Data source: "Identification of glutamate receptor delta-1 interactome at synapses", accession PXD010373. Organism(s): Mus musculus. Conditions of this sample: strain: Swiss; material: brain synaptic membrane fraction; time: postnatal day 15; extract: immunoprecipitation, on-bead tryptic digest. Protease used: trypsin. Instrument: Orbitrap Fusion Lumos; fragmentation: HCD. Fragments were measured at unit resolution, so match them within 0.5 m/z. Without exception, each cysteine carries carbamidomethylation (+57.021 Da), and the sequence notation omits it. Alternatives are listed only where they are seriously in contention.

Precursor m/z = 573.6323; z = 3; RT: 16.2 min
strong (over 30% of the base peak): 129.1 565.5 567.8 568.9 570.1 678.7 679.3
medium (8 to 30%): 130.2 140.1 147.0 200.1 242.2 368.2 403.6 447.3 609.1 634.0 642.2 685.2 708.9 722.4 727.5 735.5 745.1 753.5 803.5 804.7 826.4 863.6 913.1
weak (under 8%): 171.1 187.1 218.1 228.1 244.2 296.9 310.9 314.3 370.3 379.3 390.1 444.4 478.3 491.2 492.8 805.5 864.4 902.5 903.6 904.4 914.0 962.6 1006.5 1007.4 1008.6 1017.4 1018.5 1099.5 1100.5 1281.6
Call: LGHRGVDASGETTYKK 99%
Mods: none | Chemical formula: C73H119N23O25 | Calculated monoisotopic mass: 1717.8747 Da | Share of listed intensity explained: 29% | Bond coverage: 8 of 15 | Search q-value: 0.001 | Protein: Phosphatidylinositol 4-phosphate 5-kinase type-1 gamma (Pip5k1c, O70161) | Protein positions: 58-73 | Taxon: Mus musculus | Neutral mass: 1717.875 Da | Residues the ladder does not order: H3-V6, G10-T13, Y14-K15
Peak annotations:
y1 +K	147.0
y7	826.4
y9++ +AS	492.8
y10 +D	1099.5
y15++	803.5
b2 +LG	171.1
b6++	310.9
b7 +D	735.5
b7++	368.2
b8++ +A	403.6
b13	1281.6
y1-H2O	129.1
b9++ or b4-NH3	447.3
parent-H2O+++	567.8
y10 13C	1100.5